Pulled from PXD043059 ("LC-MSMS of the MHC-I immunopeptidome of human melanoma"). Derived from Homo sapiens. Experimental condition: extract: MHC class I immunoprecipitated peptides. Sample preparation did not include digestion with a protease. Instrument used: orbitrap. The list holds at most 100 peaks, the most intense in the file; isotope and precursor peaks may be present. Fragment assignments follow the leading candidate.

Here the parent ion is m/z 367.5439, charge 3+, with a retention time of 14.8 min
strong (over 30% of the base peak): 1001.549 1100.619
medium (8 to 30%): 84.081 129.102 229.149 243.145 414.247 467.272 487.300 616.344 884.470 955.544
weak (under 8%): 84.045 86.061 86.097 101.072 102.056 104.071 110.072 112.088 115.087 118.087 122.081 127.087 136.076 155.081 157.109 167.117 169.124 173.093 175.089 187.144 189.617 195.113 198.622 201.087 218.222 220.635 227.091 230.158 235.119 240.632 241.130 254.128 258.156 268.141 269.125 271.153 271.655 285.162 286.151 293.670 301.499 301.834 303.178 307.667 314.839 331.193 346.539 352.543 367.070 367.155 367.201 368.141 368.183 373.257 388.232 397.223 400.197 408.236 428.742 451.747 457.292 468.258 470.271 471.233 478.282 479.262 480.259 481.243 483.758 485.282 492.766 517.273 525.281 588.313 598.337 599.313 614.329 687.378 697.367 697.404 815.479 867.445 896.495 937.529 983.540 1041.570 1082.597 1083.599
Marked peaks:
1100.619	parent
884.470	b_7
487.300	y_4
616.344	y_5
84.081	imm(K-NH3)
467.272	b_4-H2O
955.544	a_8
414.247	b_3
243.145	b_4²⁺
286.151	b_2
867.445	b_7-NH3
983.540	b_8
687.378	y_6
118.087	y_1
598.337	y_5-H2O
102.056	imm(E)
397.223	b_3-NH3
198.622	b_3-H2O²⁺
84.045	imm(E-H2O)
112.088	imm(R-NH3)
258.156	a_2
485.282	b_4
373.257	y_3
307.667	b_5²⁺
599.313	y_5-NH3
614.329	b_5
470.271	y_4-NH3
400.197	int ENR
471.233	int AENR
457.292	a_4
268.141	b_2-H2O
483.758	b_8-NH3²⁺
269.125	b_2-NH3
815.479	y_7
468.258	b_4-NH3
408.236	y_7²⁺
Peptide: REKAENRVV (very high)
PTMs: none
Chemical formula: C45H81N17O15
Mass error: +0.1 ppm
Intensity explained: 60%
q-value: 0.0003
Protein: Rho-associated protein kinase 1 (ROCK1, Q13464)
Organism: Homo sapiens
Measured neutral mass: 1099.610 Da
Order not shown by the fragments: R1-E2